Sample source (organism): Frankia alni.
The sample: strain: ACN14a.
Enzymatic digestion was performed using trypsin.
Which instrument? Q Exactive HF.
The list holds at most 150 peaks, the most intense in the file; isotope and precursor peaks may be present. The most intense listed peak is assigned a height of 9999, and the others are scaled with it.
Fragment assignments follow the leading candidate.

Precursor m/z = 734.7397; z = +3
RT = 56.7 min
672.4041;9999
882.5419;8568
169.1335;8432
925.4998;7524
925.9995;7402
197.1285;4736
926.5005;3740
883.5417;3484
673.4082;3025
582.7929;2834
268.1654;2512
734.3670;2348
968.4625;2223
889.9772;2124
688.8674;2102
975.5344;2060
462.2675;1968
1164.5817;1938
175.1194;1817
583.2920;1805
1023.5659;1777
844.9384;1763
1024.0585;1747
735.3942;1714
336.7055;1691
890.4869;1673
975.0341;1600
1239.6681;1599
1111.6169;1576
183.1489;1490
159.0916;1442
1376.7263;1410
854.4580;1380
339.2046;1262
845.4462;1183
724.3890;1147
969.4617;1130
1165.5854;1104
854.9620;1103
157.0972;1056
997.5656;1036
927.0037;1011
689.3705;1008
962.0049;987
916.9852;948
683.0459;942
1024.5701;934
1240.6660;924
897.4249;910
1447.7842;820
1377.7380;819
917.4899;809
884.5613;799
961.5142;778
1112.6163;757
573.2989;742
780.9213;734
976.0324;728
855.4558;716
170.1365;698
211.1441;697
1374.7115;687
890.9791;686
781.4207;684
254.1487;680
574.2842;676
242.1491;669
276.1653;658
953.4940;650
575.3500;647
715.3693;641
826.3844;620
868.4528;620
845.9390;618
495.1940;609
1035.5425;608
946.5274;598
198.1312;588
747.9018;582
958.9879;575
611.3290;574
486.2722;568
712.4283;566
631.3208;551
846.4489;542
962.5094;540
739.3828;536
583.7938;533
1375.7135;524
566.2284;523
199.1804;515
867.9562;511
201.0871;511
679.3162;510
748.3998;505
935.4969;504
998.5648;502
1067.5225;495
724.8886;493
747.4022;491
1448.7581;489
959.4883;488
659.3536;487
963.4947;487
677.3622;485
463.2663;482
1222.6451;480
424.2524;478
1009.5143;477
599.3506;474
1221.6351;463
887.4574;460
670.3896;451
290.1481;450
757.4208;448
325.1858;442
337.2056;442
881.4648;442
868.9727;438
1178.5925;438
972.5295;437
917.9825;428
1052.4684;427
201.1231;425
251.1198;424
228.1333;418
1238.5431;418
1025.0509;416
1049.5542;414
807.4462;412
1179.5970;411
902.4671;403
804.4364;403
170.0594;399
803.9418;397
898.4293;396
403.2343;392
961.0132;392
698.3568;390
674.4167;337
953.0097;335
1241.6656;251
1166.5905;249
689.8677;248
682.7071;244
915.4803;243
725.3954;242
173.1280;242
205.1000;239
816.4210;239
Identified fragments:
175.12 y1
276.17 y2
462.27 y4
575.35 y5
672.40 y6
336.71 y6 2+
882.54 y8
997.57 y9
1111.62 y10
1239.67 y11
1376.73 y12
688.87 y12 2+
724.39 y13 2+
780.92 y14 2+
854.46 y15 2+
889.98 y16 2+
925.50 y17 2+
975.03 y18 2+
1023.57 y19 2+
682.71 y19 3+
157.10 b2
254.15 b3
424.25 b5
1222.65 y11-NH3
611.33 y11-H2O 2+
881.46 y16-NH3 2+
916.99 y17-NH3 2+
169.13 VP-CO internal
173.13 IS-CO internal
183.15 PL-CO internal
197.13 VP internal
201.12 IS internal
211.14 PL internal
242.15 VAA internal
268.17 PVA internal
290.15 AAF internal
339.20 PVAA internal
403.23 AAFL internal
486.27 PVAAF internal
495.19 HQND internal
599.35 PVAAFL internal
170.14 VP-CO internal iso1
198.13 VP internal iso1
337.21 y6 2+ iso1
463.27 y4 iso1
673.41 y6 iso1
674.42 y6 iso2
689.37 y12 2+ iso1
689.87 y12 2+ iso2
724.89 y13 2+ iso1
725.40 y13 2+ iso2
781.42 y14 2+ iso1
854.96 y15 2+ iso1
883.54 y8 iso1
890.49 y16 2+ iso1
917.49 y17-NH3 2+ iso1
926.00 y17 2+ iso1
926.50 y17 2+ iso2
927.00 y17 2+ iso3
975.53 y18 2+ iso1
976.03 y18 2+ iso2
998.56 y9 iso1
1024.06 y19 2+ iso1
1112.62 y10 iso1
1240.67 y11 iso1
1241.67 y11 iso2
1377.74 y12 iso1
Candidate: GVPVAAFLAHQNDPLPISVTR (99%)
Modifications: none; Formula: C100H160N28O28; Explained intensity: 66%; Bond coverage: 17 of 20; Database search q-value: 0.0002; Species: Frankia alni